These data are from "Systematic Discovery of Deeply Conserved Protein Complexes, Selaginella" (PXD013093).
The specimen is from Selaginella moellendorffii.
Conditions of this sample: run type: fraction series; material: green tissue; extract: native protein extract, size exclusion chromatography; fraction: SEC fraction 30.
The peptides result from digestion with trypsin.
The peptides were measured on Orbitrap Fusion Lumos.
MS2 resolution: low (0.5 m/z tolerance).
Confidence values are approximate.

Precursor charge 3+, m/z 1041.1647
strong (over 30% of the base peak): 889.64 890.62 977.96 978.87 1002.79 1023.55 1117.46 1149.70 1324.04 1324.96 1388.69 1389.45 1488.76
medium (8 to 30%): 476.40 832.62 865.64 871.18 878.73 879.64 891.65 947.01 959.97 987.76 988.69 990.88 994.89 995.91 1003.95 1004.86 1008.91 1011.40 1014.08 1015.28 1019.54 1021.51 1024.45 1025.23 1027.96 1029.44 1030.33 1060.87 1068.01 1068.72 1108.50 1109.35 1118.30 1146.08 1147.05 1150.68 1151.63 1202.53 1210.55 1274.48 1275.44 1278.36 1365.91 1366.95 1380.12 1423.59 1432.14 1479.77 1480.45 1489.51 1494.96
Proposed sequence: VAVDHDDIQMQDFIESEFLGEQVESIK
Est. probability: 0.90
Modifications: none
Error: +4.0 ppm
Explained intensity: 36%
Bond coverage: 10 of 26
Precursor neutral mass: 3120.472 Da
Order taken from the database: V1-I8, Q9-I14, S16-E17, E21-Q22, E24-S25, I26-K27
Peaks accounted for: y4 (476.40), y7 (832.62), b8 (865.64), y8 (889.64), y8 iso1 (890.62), y9 (1002.79), y9 iso1 (1003.95), b18^2+ (1060.87), b19^2+ (1117.46), y10 (1149.70), y10 iso1 (1150.68), b22^2+ (1274.48), b23^2+ (1324.04), y12 (1365.91), y12 iso1 (1366.95), b25^2+ (1432.14), y13 (1494.96)